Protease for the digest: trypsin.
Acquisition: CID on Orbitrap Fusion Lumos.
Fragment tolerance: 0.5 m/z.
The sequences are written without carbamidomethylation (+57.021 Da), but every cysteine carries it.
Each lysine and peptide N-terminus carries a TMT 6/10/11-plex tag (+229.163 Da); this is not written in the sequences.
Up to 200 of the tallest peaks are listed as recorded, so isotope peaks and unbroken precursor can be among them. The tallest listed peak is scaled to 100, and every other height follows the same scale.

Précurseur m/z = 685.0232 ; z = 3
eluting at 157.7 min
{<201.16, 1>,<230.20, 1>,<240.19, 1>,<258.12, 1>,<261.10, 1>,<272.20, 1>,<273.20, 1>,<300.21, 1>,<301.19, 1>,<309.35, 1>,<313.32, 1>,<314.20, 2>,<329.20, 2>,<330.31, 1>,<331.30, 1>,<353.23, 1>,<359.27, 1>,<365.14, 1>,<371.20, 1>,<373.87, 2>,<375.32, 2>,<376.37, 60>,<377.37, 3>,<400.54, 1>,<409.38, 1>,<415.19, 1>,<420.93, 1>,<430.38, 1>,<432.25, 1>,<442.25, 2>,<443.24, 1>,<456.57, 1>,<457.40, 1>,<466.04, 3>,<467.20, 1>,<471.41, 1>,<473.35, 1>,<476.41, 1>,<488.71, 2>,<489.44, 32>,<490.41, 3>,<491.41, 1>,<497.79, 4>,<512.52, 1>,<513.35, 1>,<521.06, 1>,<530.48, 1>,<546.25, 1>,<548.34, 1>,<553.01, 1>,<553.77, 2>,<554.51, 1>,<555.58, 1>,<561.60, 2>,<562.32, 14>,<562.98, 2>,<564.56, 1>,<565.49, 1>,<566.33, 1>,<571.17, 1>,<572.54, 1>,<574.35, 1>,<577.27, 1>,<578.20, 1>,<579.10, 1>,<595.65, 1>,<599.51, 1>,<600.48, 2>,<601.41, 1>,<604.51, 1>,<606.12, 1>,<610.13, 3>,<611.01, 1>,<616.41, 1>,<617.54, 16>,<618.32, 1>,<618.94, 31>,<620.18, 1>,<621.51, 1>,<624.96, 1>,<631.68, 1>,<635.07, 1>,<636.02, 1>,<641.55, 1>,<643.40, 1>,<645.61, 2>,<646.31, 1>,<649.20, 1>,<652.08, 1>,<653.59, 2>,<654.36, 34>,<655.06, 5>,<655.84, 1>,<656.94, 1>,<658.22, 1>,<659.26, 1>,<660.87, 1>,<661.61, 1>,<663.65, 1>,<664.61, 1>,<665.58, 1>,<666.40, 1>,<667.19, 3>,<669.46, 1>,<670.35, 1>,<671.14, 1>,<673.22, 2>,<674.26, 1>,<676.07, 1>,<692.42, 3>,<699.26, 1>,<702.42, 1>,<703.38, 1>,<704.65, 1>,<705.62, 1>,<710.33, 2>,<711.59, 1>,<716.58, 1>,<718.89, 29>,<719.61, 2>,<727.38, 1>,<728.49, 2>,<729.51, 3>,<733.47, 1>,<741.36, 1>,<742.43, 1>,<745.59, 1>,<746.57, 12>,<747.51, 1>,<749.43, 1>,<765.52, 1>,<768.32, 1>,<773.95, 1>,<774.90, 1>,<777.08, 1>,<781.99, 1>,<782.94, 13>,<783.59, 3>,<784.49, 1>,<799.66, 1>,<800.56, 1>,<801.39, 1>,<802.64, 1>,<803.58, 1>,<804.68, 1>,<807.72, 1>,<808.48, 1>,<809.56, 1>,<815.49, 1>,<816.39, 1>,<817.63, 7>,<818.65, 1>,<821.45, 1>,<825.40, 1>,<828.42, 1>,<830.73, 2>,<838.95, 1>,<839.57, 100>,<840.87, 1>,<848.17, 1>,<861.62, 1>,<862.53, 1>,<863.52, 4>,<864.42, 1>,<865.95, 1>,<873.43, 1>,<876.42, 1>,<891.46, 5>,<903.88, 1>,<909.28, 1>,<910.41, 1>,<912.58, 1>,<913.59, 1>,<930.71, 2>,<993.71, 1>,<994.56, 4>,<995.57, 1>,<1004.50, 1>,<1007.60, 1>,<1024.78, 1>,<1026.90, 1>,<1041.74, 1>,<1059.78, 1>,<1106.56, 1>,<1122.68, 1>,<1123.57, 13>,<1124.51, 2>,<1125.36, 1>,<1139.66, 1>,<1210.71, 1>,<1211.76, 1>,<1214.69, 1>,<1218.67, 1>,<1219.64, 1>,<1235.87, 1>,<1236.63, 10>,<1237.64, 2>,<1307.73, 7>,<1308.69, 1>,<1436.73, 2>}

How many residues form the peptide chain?
Length: 14 residues.

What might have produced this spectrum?
1. AEMMGNMELAEQLK: 99%

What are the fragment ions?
[(376.37, "y1"), (377.37, "y1 iso1"), (466.04, "y6^2"), (489.44, "y2"), (490.41, "y2 iso1"), (497.79, "b7^2"), (562.32, "b8^2"), (610.13, "b9-18^2"), (617.54, "y3"), (618.94, "b9^2"), (645.61, "b10-18^2"), (654.36, "b10^2"), (692.42, "b4"), (718.89, "b11^2"), (729.51, "y4-17"), (746.57, "y4"), (747.51, "y4 iso1"), (782.94, "b12^2"), (817.63, "y5"), (818.65, "y5 iso1"), (839.57, "b13^2"), (863.52, "b6"), (864.42, "b6 iso1"), (994.56, "b7"), (995.57, "b7 iso1"), (1123.57, "b8"), (1124.51, "b8 iso1"), (1236.63, "b9"), (1237.64, "b9 iso1"), (1307.73, "b10"), (1308.69, "b10 iso1")]

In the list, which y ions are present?
y1, y2, y3, y4, y5 and y6.